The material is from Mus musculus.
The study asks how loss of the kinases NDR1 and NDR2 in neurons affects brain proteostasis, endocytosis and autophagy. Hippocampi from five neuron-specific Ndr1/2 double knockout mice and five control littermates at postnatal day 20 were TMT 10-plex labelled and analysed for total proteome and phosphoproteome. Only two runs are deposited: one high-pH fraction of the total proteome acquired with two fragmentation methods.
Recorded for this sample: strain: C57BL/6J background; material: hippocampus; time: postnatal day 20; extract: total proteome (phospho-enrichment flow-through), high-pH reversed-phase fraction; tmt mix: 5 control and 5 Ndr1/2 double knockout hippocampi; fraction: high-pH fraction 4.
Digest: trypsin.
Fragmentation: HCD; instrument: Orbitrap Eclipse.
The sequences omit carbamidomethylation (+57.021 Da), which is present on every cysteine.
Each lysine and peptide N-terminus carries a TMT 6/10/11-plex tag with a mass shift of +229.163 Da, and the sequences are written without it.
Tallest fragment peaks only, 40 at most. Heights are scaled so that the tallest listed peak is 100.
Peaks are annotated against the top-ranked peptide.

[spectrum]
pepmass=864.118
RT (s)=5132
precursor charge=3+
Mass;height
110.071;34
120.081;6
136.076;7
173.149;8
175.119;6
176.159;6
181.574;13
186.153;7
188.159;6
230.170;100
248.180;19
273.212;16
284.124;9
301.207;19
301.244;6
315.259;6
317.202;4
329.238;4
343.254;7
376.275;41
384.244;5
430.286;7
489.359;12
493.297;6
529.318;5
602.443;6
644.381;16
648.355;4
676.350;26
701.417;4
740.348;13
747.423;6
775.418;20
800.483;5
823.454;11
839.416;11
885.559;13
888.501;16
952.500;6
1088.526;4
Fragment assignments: {"110.071": "immonium H", "136.076": "immonium Y", "230.170": "cleaved tag", "273.212": "a1", "284.124": "int. PGE", "301.207": "b1", "376.275": "y1", "384.244": "b2-CH4SO", "489.359": "y2", "602.443": "y3", "676.350": "b4-CH4SO", "740.348": "b4", "775.418": "b5-CH4SO", "839.416": "b5", "885.559": "y6", "888.501": "b6-CH4SO", "952.500": "b6"}
Best hit: AM(+15.99)YEVLPSHTCGNPGEILK
Confidence: probable
Molecular formula: C108[13C]8H186N26[15N]2O34S2
Cleavages seen: 8 of 18
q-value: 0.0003
Protein match: CUB and sushi domain-containing protein 1 (Csmd1, Q923L3)
Position in protein: 135-153